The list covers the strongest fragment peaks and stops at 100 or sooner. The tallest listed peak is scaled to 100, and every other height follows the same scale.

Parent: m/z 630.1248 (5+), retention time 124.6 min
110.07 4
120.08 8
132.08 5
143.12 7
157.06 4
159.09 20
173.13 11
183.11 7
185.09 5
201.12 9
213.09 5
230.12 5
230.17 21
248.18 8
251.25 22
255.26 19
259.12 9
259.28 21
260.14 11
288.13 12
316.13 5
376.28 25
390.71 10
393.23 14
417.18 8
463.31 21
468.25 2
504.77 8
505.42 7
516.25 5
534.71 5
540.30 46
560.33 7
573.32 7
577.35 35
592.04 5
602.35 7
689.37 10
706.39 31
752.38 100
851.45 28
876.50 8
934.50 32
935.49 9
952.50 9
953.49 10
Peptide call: (+229.16)-YFPDVTVTWEVDGTTQTTGIENSK(+229.16)
ID confidence: 90%
PTMs: a TMT 6/10/11-plex tag on the N-terminus and a TMT 6/10/11-plex tag on K24
Chemical formula: C135[13C]8H218N30[15N]2O47
Precursor mass error: +0.5 ppm
Explained intensity: 73%
Bonds covered: 10 of 23
Precursor neutral mass: 3145.588 Da
Order taken from the database: P3-D4, V7-T18, G19-I20
Peak labels: immonium F at 120.08, immonium W at 159.09, VT-CO internal at 173.13, VT-H2O internal at 183.11, PD-CO internal at 185.09, VT internal at 201.12, PD internal at 213.09, TQ internal at 230.12, intact tag at 230.17, TW-CO internal at 260.14, TW internal at 288.13, WE internal at 316.13, y1 at 376.28, b1 at 393.23, TWE internal at 417.18, y2 at 463.31, VTWE internal at 516.25, b2 at 540.30, y3 at 577.35, y4-NH3 at 689.37, y4 at 706.39, b4 at 752.38, b5 at 851.45, y6 at 876.50, b6-H2O at 934.50, b6 at 952.50

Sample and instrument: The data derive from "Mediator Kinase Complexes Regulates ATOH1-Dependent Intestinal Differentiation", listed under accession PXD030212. The sample analysed here came from Mus musculus. Experimental condition: material: small intestinal organoids. Protease used: trypsin. Acquisition was done on Orbitrap Exploris 480.